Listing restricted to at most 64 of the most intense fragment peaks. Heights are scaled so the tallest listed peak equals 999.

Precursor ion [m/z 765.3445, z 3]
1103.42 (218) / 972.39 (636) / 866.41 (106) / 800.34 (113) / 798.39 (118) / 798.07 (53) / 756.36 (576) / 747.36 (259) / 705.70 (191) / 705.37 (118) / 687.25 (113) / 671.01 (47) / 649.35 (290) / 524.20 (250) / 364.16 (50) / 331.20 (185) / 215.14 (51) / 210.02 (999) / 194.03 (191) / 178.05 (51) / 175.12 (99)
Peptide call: QKVYLDQASSAMGDLYC(cam)GC(cam)K, 90%
Elemental formula: C96H152N26O33S3
Backbone bonds with an ion: 6 of 19
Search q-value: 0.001
Protein match: Endonuclease I (endA, Q88HI2)
Measured neutral mass: 2293.012 Da
Residues the ladder does not order: Q1-A11, G13-D14, G18-K20
Fragment assignments: 364.16 = y3, 524.20 = y4, 687.25 = y5, 800.34 = y6, 972.39 = y8, 1103.42 = y9

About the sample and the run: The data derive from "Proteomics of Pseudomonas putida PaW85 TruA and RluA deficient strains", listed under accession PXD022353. Source species: Pseudomonas putida KT2440. Sample details: strain: PaW85 (KT2440 isogenic); material: whole cells; genotype: rluA deletion; medium: M9 glucose + casamino acids; time: mid-log phase. Proteolysis was carried out with trypsin. The instrument was LTQ Orbitrap XL.